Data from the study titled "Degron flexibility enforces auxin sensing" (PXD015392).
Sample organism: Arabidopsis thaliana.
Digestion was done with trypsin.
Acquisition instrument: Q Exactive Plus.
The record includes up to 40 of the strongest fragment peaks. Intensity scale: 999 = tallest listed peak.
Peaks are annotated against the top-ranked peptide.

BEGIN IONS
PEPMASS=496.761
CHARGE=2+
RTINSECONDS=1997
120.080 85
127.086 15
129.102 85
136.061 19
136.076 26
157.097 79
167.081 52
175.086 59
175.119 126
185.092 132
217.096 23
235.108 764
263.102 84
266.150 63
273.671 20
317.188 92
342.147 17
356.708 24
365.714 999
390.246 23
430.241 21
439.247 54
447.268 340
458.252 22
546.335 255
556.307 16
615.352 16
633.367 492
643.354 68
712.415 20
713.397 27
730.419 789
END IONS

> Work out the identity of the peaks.
imm. F at 120.080, VG-CO internal at 129.102, VG internal at 157.097, PS-H2O internal at 167.081, y1 at 175.119, PS internal at 185.092, a2 at 235.108, b2 at 263.102, y5++ at 273.671, y6++ at 317.188, b3-H2O at 342.147, y7-H2O++ at 356.708, y7++ at 365.714, y3 at 390.246, y4-NH3 at 430.241, y8++ at 439.247, y4 at 447.268, y5 at 546.335, PSVGSK internal at 556.307, y6-H2O at 615.352, y6 at 633.367, y7-H2O at 712.415, y7-NH3 at 713.397, y7 at 730.419

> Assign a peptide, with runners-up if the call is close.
{"DFPSVGSKR": "very strong, 99%"}

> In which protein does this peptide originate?
Auxin-responsive protein IAA12 (IAA12, Q38830), residues 44 to 52 (not unique: other genes encoding it, 5).

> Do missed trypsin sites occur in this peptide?
The peptide has 1, after K8.

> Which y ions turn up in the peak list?
y1, y3, y4, y5, y6, y7 and y8.

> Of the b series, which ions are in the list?
b2.